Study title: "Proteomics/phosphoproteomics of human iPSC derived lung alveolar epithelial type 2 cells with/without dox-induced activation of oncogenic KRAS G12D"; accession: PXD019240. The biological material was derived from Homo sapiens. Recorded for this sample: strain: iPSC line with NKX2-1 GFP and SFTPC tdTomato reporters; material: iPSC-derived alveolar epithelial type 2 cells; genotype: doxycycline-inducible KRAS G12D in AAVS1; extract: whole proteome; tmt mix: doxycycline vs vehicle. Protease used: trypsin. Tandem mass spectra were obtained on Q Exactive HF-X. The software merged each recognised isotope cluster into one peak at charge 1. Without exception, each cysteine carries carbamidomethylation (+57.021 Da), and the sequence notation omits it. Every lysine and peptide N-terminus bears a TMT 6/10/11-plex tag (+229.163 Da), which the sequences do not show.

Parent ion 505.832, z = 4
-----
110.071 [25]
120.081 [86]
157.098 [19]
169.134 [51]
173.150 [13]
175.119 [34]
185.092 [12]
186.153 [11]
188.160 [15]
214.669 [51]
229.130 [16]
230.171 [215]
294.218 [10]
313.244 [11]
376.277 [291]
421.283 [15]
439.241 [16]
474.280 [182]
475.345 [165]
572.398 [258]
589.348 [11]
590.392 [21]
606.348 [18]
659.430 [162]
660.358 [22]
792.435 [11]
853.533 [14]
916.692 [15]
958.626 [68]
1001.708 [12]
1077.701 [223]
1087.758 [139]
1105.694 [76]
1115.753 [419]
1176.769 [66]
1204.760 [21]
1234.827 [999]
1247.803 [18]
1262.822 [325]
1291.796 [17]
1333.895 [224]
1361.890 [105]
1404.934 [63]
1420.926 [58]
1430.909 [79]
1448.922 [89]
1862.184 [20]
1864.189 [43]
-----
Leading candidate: KKGNFVSPVK (0.99)
Chemical formula: C83[13C]16H166N18[15N]4O21
Calculated mass: 2019.3016 Da
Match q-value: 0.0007
From protein: Pro-cathepsin H (CTSH, P09668)
Location: 124-133
Order not fixed by the main ion series: K2-G3
Peak labels:
imm. F: 120.081
internal SP-28: 157.098
internal SP: 185.092
cleaved tag: 230.171
b1^2: 294.218
y1: 376.277
y2: 475.345
y3: 572.398
y4: 659.430
a2: 916.692
b3: 1001.708
a4: 1087.758
b4: 1115.753
a5: 1234.827
b5: 1262.822
a6: 1333.895
b6: 1361.890
a7: 1420.926
b7-18: 1430.909
b7: 1448.922